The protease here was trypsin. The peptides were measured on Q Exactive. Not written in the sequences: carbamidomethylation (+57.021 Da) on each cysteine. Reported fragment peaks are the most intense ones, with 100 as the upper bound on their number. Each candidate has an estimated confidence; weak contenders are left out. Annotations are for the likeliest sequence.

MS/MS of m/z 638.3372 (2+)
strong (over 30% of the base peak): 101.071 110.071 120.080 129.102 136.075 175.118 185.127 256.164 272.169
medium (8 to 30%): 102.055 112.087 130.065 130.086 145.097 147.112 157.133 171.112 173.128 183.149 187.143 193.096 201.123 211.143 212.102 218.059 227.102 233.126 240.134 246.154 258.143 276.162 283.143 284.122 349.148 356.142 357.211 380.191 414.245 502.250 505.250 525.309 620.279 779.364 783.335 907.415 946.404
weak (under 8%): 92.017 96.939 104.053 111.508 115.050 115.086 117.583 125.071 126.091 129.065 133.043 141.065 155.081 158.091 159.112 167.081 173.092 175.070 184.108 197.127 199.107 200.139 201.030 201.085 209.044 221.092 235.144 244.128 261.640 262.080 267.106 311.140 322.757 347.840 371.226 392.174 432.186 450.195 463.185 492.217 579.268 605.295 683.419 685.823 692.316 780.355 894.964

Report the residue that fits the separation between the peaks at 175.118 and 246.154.
The match is alanine (A): gap 71.036, residue mass 71.037.

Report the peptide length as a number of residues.
12 residues in total.

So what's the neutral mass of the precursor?
1274.660 Da, calculated as (m/z − 1.00728) × 2.

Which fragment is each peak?
175.12 [y(1)], 246.15 [y(2)], 605.30 [y(5)], 779.36 [y(7)], 907.42 [y(8)], 185.13 [b(2)], 256.16 [b(3)], 158.09 [y(1)-NH3], 157.13 [a(2)], 284.12 [internal-PDA], 450.20 [internal-QSSF], 101.07 [imm Q], 112.09 [imm R-NH3], 120.08 [imm F]

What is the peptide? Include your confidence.
ALALQSSFPDAR
ID confidence: 0.99
Alternative assignments: none in contention

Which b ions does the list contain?
b2 and b3.